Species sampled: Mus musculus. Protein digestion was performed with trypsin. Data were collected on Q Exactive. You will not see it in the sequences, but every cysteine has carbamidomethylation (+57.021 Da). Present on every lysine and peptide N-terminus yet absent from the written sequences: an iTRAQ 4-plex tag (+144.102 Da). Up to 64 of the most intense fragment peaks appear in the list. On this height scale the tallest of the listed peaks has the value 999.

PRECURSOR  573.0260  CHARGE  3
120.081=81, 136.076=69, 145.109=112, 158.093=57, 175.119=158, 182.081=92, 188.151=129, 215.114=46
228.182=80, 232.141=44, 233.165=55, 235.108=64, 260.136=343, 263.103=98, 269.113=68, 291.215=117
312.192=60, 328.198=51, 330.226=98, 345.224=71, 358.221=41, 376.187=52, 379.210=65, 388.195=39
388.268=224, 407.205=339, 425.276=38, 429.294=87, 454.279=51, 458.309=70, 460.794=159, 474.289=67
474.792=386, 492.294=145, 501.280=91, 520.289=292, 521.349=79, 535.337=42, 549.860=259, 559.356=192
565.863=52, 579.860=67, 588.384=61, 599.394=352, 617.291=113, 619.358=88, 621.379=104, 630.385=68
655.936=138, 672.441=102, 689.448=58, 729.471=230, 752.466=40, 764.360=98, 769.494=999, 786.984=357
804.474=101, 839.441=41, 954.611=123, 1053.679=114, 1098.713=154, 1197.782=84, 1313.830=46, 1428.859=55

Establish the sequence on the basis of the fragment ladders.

The 3+ precursor at m/z 573.0260 corresponds to a neutral mass of 1716.056 Da.

y series, C-terminal end first, starting from the mass of water plus a proton (19.018):
y1 175.119: +156.101 = R
y2 232.141: +57.022 = G
y3 345.224: +113.083 = L/I
y4 458.309: +113.085 = L/I
y5 559.356: +101.047 = T
y6 672.441: +113.085 = L/I
y7 769.494: +97.053 = P
y9 1098.713: +329.219 = a gap (could be G + K(+144.10), in either order)
y10 1197.782: +99.069 = V
From the last y ion to the intact peptide (MH+): 519.28 = unidentified residues

b series, read from the N-terminus, beginning at a proton (1.007):
b1 260.136: +259.129 = D with the terminal +144.10
b2 407.205: +147.069 = F
b3 520.289: +113.084 = L/I
b4 619.358: +99.069 = V

These steps get as far as DFLV[gap 329.219]PLTLLGR, leaving the gaps open. L is written for L/I.

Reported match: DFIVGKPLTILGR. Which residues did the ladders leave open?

329.219 = GK[iTRAQ4plex] (calculated 329.218)
Calculated mass 1716.054 Da; observed 1716.056 Da.

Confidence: 0.99
Ions assigned:
* 175.12 = y1+
* 232.14 = y2+
* 345.22 = y3+
* 458.31 = y4+
* 559.36 = y5+
* 672.44 = y6+
* 769.49 = y7+
* 521.35 = y8++
* 1098.71 = y9+
* 549.86 = y9++
* 1197.78 = y10+
* 599.39 = y10++
* 655.94 = y11++
* 729.47 = y12++
* 260.14 = b1+
* 407.21 = b2+
* 520.29 = b3+
* 619.36 = b4+
* 474.79 = b6++
* 579.86 = b8++
* 630.39 = b9++
* 158.09 = y1-NH3+
* 215.11 = y2-NH3+
* 328.20 = y3-NH3+
* 752.47 = y7-NH3+
* 621.38 = b9-H2O++
* 379.21 = a2+
* 492.29 = a3+
* 312.19 = internal PLT
* 330.23 = internal GK
* 425.28 = internal PLTI
* 429.29 = internal VGK
* 120.08 = imm. F
* 145.11 = whole tag